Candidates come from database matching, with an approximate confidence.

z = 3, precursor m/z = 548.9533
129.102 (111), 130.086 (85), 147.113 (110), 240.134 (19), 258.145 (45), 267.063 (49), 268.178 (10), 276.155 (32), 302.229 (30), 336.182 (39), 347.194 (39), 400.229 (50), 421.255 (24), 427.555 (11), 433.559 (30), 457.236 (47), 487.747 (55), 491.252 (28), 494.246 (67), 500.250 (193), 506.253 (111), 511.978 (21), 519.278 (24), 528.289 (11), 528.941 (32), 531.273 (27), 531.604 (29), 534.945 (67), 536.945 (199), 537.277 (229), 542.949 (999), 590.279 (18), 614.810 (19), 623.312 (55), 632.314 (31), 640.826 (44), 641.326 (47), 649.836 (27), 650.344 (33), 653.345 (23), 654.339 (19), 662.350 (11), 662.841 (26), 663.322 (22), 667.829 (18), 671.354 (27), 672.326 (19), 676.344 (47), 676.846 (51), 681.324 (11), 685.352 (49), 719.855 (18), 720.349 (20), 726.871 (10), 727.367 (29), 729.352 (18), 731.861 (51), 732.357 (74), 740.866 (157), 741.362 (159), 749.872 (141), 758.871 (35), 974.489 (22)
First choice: KRDRDRVENEAEK
How sure: 0.99
Lower-ranked matches: none close
Mods: none; Elemental formula: C65H113N25O25; Matched intensity: 69%; Bond coverage: 7 of 12; Stretches of unproven order: R2-D3, R4-D5, R6-E8, N9-E10
What each peak is: 129.102 -> y1-H2O; 130.086 -> y1-NH3; 147.113 -> y1; 258.145 -> y2-H2O; 268.178 -> b2-NH3; 276.155 -> y2; 336.182 -> b5^2+; 347.194 -> y3; 400.229 -> b3; 487.747 -> y8^2+; 500.250 -> internal DRVE; 506.253 -> y12^3+; 519.278 -> b8-H2O^2+; 528.289 -> b8^2+; 542.949 -> p-H2O^3+; 590.279 -> y5; 623.312 -> y10^2+; 640.826 -> b10-H2O^2+; 641.326 -> b10-NH3^2+; 649.836 -> b10^2+; 650.344 -> b10^2+ isotope; 653.345 -> b5-H2O; 654.339 -> b5-NH3; 671.354 -> b5; 676.344 -> b11-H2O^2+; 676.846 -> b11-NH3^2+; 685.352 -> b11^2+; 740.866 -> b12-H2O^2+; 741.362 -> b12-NH3^2+; 749.872 -> b12^2+; 758.871 -> y12^2+; 974.489 -> y8

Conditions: Source species: Homo sapiens. Experimental condition: strain: U2OS; treatment: untreated; time: 0 h; extract: His10-SUMO-2 conjugate purification (denaturing). Proteolytic enzyme: trypsin. The fragmentation method was HCD.